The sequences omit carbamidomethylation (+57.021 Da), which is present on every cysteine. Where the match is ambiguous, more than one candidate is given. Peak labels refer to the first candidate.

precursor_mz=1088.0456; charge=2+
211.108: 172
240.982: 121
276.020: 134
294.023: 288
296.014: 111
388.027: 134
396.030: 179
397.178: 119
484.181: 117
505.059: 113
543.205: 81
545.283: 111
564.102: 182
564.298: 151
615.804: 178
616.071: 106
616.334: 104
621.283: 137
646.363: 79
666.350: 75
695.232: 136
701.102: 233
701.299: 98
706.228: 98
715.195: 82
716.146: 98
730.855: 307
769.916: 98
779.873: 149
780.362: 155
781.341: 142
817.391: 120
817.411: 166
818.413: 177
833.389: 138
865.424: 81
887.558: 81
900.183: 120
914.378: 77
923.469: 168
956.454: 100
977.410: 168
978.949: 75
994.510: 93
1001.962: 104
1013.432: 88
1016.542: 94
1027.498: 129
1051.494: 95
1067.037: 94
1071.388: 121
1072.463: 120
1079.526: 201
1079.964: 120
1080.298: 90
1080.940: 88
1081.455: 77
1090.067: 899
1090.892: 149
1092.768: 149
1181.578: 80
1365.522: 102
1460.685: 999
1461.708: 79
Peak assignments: 211.108: b2-H2O+ | 621.283: y6+ | 817.391: y8+ | 923.469: y19++ | 956.454: b20-H2O++ | 994.510: b10+ | 1079.526: precursor-NH3++ | 1181.578: y12+
Rank 1: EVTNVHGSGIGLGHPVGCTGAR
Match confidence: 0.60
Not ruled out: something else (0.40)
Observed mass: 2174.077 Da

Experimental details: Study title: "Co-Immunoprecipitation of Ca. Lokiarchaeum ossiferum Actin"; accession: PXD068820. The sample was obtained from Candidatus Lokiarchaeum ossiferum. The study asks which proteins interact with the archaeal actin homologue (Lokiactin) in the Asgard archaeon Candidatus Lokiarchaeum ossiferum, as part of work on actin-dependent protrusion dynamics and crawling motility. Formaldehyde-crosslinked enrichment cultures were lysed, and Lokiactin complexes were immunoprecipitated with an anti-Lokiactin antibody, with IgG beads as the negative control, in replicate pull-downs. Sample conditions: material: formaldehyde-crosslinked cell lysate; treatment: IgG beads (control); extract: immunoprecipitation, on-bead digest. Enzymatic digestion was performed using trypsin. The measurements were made on timsTOF HT.